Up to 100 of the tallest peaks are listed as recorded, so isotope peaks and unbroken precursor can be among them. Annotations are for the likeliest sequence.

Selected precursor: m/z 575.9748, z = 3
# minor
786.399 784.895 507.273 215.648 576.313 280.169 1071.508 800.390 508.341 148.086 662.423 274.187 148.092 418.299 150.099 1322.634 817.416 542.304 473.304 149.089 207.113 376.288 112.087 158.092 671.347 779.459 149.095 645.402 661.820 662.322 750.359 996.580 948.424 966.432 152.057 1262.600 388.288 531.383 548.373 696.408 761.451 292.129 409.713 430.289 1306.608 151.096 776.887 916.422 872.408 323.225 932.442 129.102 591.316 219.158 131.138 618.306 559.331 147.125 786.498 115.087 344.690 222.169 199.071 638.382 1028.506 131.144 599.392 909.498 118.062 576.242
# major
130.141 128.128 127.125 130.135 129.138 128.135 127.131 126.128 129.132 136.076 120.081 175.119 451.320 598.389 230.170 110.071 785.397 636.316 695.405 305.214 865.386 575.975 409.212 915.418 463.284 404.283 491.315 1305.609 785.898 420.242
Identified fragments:
y1 +R	175.119
y2 +V	274.187
y3 +R	430.289
y3++	215.648
y4 +E	559.331
y4++	280.169
y5++ +E	344.690
y6 +E	817.416
y6++	409.212
y7 +D	932.442
y10++ +FGV	618.306
y11 +S	1322.634
y11++	661.820
b1 +(+304.21)-V	404.283
b2 +S	491.315
b3 +F	638.382
b4 +G	695.405
b6 +VD	909.498
y1-NH3	158.092
y4-NH3	542.304
y5-NH3	671.347
y6-NH3	800.390
y7-NH3	915.418
y9-NH3	1071.508
y11-NH3	1305.609
b2-H2O	473.304
a1	376.288
prec+++	575.975
int(SFG)	292.129
immonium R-NH3	112.087
immonium F	120.081
whole tag	305.214
reporter	126.128
reporter	127.125
reporter	127.131
reporter	128.128
reporter	128.135
reporter	129.132
reporter	129.138
reporter	130.135
reporter	130.141
reporter	131.138
reporter	131.144
y6++ M+1	409.713
prec+++ M+1	576.313
y11++ M+1	662.322
b4 M+1	696.408
y7-NH3 M+1	916.422
y11-NH3 M+1	1306.608
Best hit: (+304.21)-VSFGVDEEERVR [very high]
Molecular formula: C68[13C]7H121N19[15N]2O25
Matched intensity: 75%
Bond coverage: 11 of 11
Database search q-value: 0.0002
From protein: MICOS complex subunit MIC25 (CHCHD6, Q9BRQ6)
Location: 12-23
Species: Homo sapiens
Measured neutral mass: 1724.903 Da
Likely interfering peptide: (+304.21)-DSENDTYFK(+304.21) (3+, m/z 576.30): y1 451.320, b2 507.273, y2 598.389, b3 636.316, b4 750.359, y3 761.451, b5 865.386, b6 966.432

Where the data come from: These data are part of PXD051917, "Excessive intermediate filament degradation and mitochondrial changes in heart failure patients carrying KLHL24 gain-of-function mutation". The sample under study is from Homo sapiens. Proteins were digested with trypsin. The spectra come from Orbitrap Exploris 480, and fragmentation was by HCD.